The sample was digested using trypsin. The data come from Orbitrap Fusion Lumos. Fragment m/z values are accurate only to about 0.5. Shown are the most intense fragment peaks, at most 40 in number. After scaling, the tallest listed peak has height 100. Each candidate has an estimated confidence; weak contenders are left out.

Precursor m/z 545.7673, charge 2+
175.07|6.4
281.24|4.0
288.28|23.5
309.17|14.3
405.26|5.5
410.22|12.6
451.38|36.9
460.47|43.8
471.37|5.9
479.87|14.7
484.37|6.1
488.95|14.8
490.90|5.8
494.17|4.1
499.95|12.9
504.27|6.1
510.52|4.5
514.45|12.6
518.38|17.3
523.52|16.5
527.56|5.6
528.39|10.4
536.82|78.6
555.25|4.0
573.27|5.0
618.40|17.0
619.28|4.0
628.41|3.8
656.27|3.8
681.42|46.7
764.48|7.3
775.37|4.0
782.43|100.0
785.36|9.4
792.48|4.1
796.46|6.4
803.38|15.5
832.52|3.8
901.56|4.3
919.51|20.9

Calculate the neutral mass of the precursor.
In daltons, 1089.520, from (m/z − 1.00728) × 2.

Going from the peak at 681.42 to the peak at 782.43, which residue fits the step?
The difference is 101.01, which corresponds to threonine (T), residue mass 101.05.

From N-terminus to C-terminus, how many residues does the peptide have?
A total of 9 residues.

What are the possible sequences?
* (cam)-GGHTYTEIR - 0.85
* none of these - 0.15

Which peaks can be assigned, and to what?
175.07,y1
281.24,a3
288.28,y2
309.17,b3
410.22,b4
451.38,y7-18^2+
460.47,y7^2+
479.87,y8-18^2+
488.95,y8^2+
518.38,y4
536.82,parent-18^2+
555.25,b5-18
573.27,b5
656.27,b6-18
681.42,y5
764.48,y6-18
775.37,a7
782.43,y6
785.36,b7-18
803.38,b7
901.56,y7-18
919.51,y7

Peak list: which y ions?
y1, y2, y4, y5, y6, y7 and y8.